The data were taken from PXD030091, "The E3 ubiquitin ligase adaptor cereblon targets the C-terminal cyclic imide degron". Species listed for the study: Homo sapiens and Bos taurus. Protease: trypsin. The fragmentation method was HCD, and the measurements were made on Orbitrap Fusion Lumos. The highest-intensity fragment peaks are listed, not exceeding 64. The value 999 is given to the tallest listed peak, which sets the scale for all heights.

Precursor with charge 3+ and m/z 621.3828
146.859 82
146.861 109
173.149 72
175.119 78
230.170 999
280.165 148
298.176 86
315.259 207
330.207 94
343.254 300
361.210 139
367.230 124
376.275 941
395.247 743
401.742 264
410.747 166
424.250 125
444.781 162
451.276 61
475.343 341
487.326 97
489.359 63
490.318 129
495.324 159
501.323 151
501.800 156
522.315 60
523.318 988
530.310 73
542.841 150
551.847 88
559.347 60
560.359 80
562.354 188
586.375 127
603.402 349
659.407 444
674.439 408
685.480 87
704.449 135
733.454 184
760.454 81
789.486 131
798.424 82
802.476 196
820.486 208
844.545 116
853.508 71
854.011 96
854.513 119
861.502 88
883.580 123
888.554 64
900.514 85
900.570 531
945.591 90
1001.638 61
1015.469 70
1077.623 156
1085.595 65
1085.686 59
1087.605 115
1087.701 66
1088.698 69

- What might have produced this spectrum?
  (+229.16)-K(+229.16)SDVLTTPWK(+229.16) (0.99)

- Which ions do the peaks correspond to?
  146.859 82 ?
146.861 109 ?
173.149 72 ?
175.119 78 ?
230.170 999 intact tag
280.165 148 ?
298.176 86 ?
315.259 207 ?
330.207 94 y3(2+)
343.254 300 ?
361.210 139 ?
367.230 124 ?
376.275 941 y1
395.247 743 b3(2+)
401.742 264 ?
410.747 166 ?
424.250 125 ?
444.781 162 b4(2+)
451.276 61 ?
475.343 341 ?
487.326 97 ?
489.359 63 ?
490.318 129 ?
495.324 159 ?
501.323 151 b5(2+)
501.800 156 ?
522.315 60 ?
523.318 988 ?
530.310 73 ?
542.841 150 b6-18(2+)
551.847 88 b6(2+)
559.347 60 ?
560.359 80 ?
562.354 188 y2
586.375 127 ?
603.402 349 ?
659.407 444 y3
674.439 408 ?
685.480 87 ?
704.449 135 ?
733.454 184 ?
760.454 81 y4
789.486 131 b3
798.424 82 ?
802.476 196 ?
820.486 208 ?
844.545 116 ?
853.508 71 ?
854.011 96 ?
854.513 119 ?
861.502 88 y5
883.580 123 ?
888.554 64 b4
900.514 85 ?
900.570 531 ?
945.591 90 ?
1001.638 61 b5
1015.469 70 ?
1077.623 156 ?
1085.595 65 ?
1085.686 59 ?
1087.605 115 ?
1087.701 66 ?
1088.698 69 ?

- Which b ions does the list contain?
  b3, b4, b5 and b6.

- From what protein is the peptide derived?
  Tyrosine-protein kinase JAK1 (JAK1, P23458, Homo sapiens), residues 682 to 691; number of other genes with the same peptide: 1.

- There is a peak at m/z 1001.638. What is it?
  At m/z 1001.638: b5, corresponding to the first 5 residues (KSDVL), charge 1+.

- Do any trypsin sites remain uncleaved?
  Yes; the enzyme missed 1, after K1.